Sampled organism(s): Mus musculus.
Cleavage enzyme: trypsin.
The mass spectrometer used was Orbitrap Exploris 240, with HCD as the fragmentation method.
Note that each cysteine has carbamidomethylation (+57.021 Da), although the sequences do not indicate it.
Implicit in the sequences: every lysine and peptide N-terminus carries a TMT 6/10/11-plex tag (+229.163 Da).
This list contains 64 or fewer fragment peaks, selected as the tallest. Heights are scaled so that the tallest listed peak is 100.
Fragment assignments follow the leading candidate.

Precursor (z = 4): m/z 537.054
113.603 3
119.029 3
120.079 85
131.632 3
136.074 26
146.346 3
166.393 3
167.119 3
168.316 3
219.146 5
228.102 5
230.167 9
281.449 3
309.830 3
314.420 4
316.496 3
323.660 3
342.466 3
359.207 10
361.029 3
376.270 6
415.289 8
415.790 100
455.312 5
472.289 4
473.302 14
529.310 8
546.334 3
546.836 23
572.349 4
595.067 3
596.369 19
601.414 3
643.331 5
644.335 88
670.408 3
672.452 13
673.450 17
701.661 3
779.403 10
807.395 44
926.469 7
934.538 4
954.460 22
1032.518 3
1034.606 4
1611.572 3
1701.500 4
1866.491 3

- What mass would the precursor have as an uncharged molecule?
  2144.187 Da; that is (m/z − 1.00728) times 4.

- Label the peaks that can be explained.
  y1 +K	376.270
y3^2+ +PK	415.790
y4^2+ +D	473.302
y5^2+ +F	546.836
y6^2+ +V	596.369
b1 +E	359.207
b2 +L	472.289
b3 +G	529.310
b4 +D	644.335
b5 +Y	807.395
b6 +F	954.460
a5	779.403
a6	926.469
int(PK)	455.312
F immonium	120.079
Y immonium	136.074
intact tag	230.167

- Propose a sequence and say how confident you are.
  ELGDYFVFDPKK - 99%

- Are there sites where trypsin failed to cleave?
  1, C-terminal to K11.